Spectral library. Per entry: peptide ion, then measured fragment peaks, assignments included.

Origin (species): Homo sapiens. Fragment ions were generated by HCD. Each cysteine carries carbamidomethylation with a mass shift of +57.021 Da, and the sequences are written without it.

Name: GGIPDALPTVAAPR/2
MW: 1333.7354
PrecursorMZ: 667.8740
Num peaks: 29
175.118 2 y1
185.091 2 int(PD-CO)
213.086 12 int(PD)
228.134 2 b3
284.123 34 int(PDA)
288.202 5
343.207 2 y3
351.201 2
356.209 3 y7(2+)
359.027 4
369.213 17 int(PTVA)
397.208 14 int(IPDA)
414.246 4 y4
458.298 3
483.256 2 a6
511.252 4 b6
513.315 2 y5
554.311 16 y11(2+)
596.340 5 a7
614.359 2 y6
624.335 2 b7
711.413 100 y7
728.882 4
757.393 3
757.897 3
824.497 10 y8
895.533 10 y9
1010.561 8 y10
1107.615 20 y11
Probability: 99%

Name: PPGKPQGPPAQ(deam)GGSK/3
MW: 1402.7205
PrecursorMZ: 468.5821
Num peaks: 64
101.072 7 imm(Q)
110.072 31
115.087 6
116.071 7
126.056 5
127.087 40 int(PG-CO)
129.103 100 y1-H2O
130.087 22 y1-NH3
136.076 15
147.077 5
147.113 25 y1
155.082 36 int(PG)
156.078 5
186.124 36 int(GK)
195.113 8 b2
207.113 6
213.124 17
223.108 35
225.099 5
226.119 38 int(PQ)
227.103 5
234.146 7 y2
243.146 5
244.130 16
272.172 6
283.141 6 int(PQG)
283.177 42 int(PGK)
303.885 12
307.145 12
312.181 7
323.171 14 b7-NH3(2+)
331.685 5 b7(2+)
348.188 23 y4
357.701 5
371.696 15
380.231 14 b4
404.156 5
420.228 6 b9-NH3(2+)
436.232 5 y14(3+)
436.566 6 y14(3+) 13C
451.195 14
451.230 5
459.673 6
460.172 6
462.907 6 parent-NH3(3+)
463.270 5
477.231 13 y5
491.261 6
512.758 22 y11(2+)
548.274 7 y6
557.288 6 b12(2+)
565.311 5 int(PGKPQG)
576.806 5 y12(2+)
577.308 6 y12(2+) 13C
627.313 5 y7-H2O
645.322 62 y7
653.841 83 y14(2+)
684.351 5
686.332 17
721.838 7
742.371 29 y8
781.403 16
799.397 43 y9
1024.506 71 y11
Probability: 99%

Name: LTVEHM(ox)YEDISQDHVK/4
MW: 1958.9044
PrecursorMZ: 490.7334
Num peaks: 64
110.071 19 imm(H)
120.081 20
129.102 34 y1-H2O
130.086 15 y1-NH3
136.076 25 imm(Y)
142.123 23
147.113 29 y1
152.107 6
157.133 11
169.133 5
173.128 47
175.119 11
183.113 12
185.128 16
186.123 5
187.144 45 a2
197.128 6 b2-H2O
201.123 90
215.139 27 b2
229.119 21
231.096 24
233.164 6
244.164 17
246.181 7 y2
260.160 6
260.196 12
267.109 5
288.202 6
344.180 14
357.181 17 y6(2+)
375.167 6
383.237 12 y3
413.721 7 y7(2+)
464.955 6
468.184 7 int(SQDH)
474.273 5
477.243 10
498.267 22 y4
553.371 7
565.319 5
567.254 11
584.373 5
608.321 6 y5-H2O
609.300 7 y5-NH3
616.612 6
622.353 12
626.323 23 y5
696.338 14 y6-NH3
713.358 100 y6
750.357 33
751.371 17
794.400 17
795.392 13
803.272 6
806.331 6
821.268 14
826.444 12 y7
839.539 6
906.373 5
920.351 28
941.467 21 y8
957.385 6
1021.384 32
1031.374 5
Probability: 99%

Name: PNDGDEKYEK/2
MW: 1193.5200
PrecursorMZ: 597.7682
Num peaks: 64
110.072 7
129.102 62 y1-H2O
130.086 24 y1-NH3
136.075 8 imm(Y)
147.112 44 y1
155.081 7
159.076 25
167.081 9
184.107 11 a2
212.102 48 b2
226.118 8
234.145 11
240.134 13
258.144 11 y2-H2O
276.155 9 y2
327.128 26 b3
357.064 6
406.230 7
435.695 13
439.215 13 y3
478.240 9
480.656 7
499.180 9 b5
513.762 7
520.248 9
549.239 27 y9(2+)
552.493 8
567.320 19 y4
588.757 20 parent-H2O(2+)
589.256 62 parent-NH3(2+)
589.925 9
591.299 9
592.424 7
594.562 8
642.895 10
646.305 11
650.324 8
653.460 7
656.315 8
657.033 10
657.326 10
659.328 12
664.304 37
665.294 7
696.354 36 y5
756.309 9 b7
771.370 7
773.334 21
780.360 10
780.684 9
811.360 7
868.409 41 y7
901.394 10
902.380 7
919.414 12
983.429 78 y8
1048.418 30 b9
1066.424 10
1079.487 8
1080.439 21 y9-NH3
1097.477 100 y9
1098.465 10
1107.457 7
1108.436 13
Probability: 99%

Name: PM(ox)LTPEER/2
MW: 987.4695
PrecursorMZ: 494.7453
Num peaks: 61
129.104 8
130.088 2
136.077 1
147.114 2
153.104 23
158.094 1 y1-NH3
175.120 18 y1
176.039 2
181.099 25 b2-CH4SO
187.145 3
197.130 3
211.649 5
217.102 6 a2
225.125 1
225.647 2
227.105 3 int(PE)
233.134 3 int(M(ox)L-CO)
245.097 57 b2
261.129 4 int(M(ox)L)
265.633 2 y4(2+)
294.184 5 b3-CH4SO
304.164 30 y2
326.173 2
353.233 2
356.149 2 int(PEE)
358.182 13 b3
362.178 2 int(M(ox)LT)
377.222 2
390.171 2
395.231 3 b4-CH4SO
405.211 1
414.219 6 y7-CH4SO(2+)
419.214 1
433.211 2 y3
441.219 4 b4-H2O
446.220 2 y7(2+)
453.741 4
459.231 10 b4
462.747 33 parent-CH4SO(2+)
470.233 2
485.742 6 parent-H2O(2+)
513.236 8 y4-NH3
530.262 61 y4
577.318 2
587.283 8
613.301 2 y5-H2O
614.287 2 y5-NH3
631.310 46 y5
648.339 2
675.337 3
685.328 3 b6
700.364 3
726.386 6 y6-H2O
743.372 2
744.395 100 y6
754.378 4
800.397 4
827.432 37 y7-CH4SO
855.431 4
873.419 2 y7-H2O
891.432 28 y7
Probability: 99%